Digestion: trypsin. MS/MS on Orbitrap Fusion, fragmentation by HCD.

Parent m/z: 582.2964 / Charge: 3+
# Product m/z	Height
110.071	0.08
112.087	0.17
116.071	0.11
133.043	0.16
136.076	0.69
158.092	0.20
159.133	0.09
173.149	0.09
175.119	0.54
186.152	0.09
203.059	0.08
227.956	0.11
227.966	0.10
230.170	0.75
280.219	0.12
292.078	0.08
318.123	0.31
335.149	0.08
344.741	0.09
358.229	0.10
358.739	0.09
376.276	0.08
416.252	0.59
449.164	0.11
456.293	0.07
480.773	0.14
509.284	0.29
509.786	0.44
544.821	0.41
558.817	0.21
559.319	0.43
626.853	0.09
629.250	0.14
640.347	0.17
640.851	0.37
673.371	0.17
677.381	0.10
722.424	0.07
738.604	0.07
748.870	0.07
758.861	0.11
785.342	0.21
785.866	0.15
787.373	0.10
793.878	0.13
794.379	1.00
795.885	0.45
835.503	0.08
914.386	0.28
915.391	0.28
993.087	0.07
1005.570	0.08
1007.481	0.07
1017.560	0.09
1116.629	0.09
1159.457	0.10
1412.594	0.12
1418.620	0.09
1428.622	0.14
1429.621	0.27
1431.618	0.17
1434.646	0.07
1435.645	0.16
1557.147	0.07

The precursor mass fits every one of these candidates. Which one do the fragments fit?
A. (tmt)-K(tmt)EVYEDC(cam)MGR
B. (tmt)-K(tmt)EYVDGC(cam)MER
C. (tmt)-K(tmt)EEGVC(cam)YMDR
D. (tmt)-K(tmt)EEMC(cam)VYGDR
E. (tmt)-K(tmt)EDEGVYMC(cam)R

E, peptide (tmt)-K(tmt)EDEGVYMC(cam)R. Matches among the b and y ions: 2 for A, 2 for B, 2 for C, 2 for D and 13 for E.

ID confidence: 0.99
Fragment ions:
mz,ion
175.119,y1
335.149,y2
629.250,y4
785.342,y6
914.386,y7
358.739,b2++
416.252,b3++
480.773,b4++
1017.560,b5
509.284,b5++
1116.629,b6
558.817,b6++
640.347,b7++
158.092,y1-NH3
318.123,y2-NH3
449.164,y3-NH3
112.087,immonium R-NH3
133.043,immonium C(cam)
136.076,immonium Y
230.170,cleaved tag
915.391,y7 isotope